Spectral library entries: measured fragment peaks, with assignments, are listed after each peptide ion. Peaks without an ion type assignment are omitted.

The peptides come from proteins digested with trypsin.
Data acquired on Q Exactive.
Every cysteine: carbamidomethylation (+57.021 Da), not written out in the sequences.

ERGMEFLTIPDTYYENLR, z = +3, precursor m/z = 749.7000
(175.119 13.3) [y1+] | (183.150 6.6) [int(IP-CO)] | (185.092 12.3) [int(PD-CO)] | (187.144 3.2) [int(LT-CO)] | (197.129 8.6) [int(LT-H2O)] | (211.144 10.6) [int(IP)]
(213.087 25.4) [int(PD)] | (215.139 2.0) [int(LT)] | (286.152 1.8) [b2+] | (288.204 3.0) [y2+] | (296.124 3.8) [int(PDT-H2O)] | (314.134 11.7) [int(PDT)]
(402.246 6.5) [y3+] | (474.214 1.9) [b4+] | (477.198 2.4) [int(PDTY)] | (531.289 8.1) [y4+] | (585.777 2.1) [y9++] | (603.256 11.8) [b5+]
(694.353 21.2) [y5+] | (732.316 2.7) [b6-H2O+] | (835.412 3.5) [a7+] | (857.415 21.9) [y6+] | (863.408 11.5) [b7+] | (936.460 3.8) [a8+]
(946.446 46.7) [b8-H2O+] | (958.464 36.6) [y7+] | (964.458 34.3) [b8+] | (1049.545 27.9) [a9+] | (1059.514 6.7) [y17++] | (1073.489 13.8) [y8+]
(1077.542 17.2) [b9+] | (1152.532 4.1) [y9-H2O+] | (1170.544 100.0) [y9+]
Reliability: confident

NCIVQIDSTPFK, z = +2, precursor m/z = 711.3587
(101.072 3.0) [Imm-Q] | (120.081 12.0) [Imm-F] | (129.103 12.8) [y1-H2O+] | (130.086 10.9) [y1-NH3+] | (133.043 6.3) [Imm-C(cam)] | (147.113 14.8) [y1+]
(217.134 8.2) [int(PF-CO)] | (228.135 7.9) [int(VQ)] | (242.150 2.8) [int(QI)] | (245.129 7.6) [int(PF)] | (246.127 7.5) [int(CI-CO)] | (247.086 13.6) [a2+]
(258.054 10.7) [b2-NH3+] | (274.122 7.0) [int(CI)] | (275.081 100.0) [b2+] | (294.182 7.0) [y2+] | (341.219 5.5) [int(IVQ)] | (371.139 8.1) [b3-NH3+]
(388.165 49.3) [b3+] | (391.234 61.0) [y3+] | (487.235 6.5) [b4+] | (492.283 10.9) [y4+] | (579.314 17.3) [y5+] | (694.342 16.5) [y6+]
(807.426 25.6) [y7+] | (918.457 12.8) [y8-NH3+] | (935.485 22.1) [y8+] | (1034.553 51.7) [y9+] | (1147.637 22.2) [y10+]
Reliability: confident